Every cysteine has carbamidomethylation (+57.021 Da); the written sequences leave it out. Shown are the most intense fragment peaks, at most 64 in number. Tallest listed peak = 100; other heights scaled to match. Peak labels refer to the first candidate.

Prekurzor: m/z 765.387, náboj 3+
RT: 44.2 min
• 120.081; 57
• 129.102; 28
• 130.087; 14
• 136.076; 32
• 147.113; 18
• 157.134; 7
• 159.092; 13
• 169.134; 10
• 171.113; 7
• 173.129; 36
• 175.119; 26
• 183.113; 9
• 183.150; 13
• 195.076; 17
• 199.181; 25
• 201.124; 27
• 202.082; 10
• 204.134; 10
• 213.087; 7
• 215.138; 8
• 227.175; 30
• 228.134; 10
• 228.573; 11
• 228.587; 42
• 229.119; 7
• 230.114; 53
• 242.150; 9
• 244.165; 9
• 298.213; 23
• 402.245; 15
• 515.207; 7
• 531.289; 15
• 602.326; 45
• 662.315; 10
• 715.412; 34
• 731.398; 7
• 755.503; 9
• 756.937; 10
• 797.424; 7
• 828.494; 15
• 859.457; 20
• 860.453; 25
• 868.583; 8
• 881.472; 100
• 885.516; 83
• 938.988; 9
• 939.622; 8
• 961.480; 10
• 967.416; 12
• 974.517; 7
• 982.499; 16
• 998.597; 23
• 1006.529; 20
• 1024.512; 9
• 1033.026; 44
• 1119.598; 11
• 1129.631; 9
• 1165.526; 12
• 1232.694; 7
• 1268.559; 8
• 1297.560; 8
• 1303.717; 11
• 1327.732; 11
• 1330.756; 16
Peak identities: none made
Top hit: none found

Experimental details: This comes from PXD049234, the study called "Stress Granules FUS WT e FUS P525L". This one is from Homo sapiens. Recorded for this sample: material: stress granule immunoprecipitate; genotype: FUS P525L; treatment: anti-GFP pull-down (GFP-G3BP1); stress: sodium arsenite 0.5 mM. Protease used: trypsin. Acquisition details: instrument Orbitrap Exploris 480, fragmentation HCD.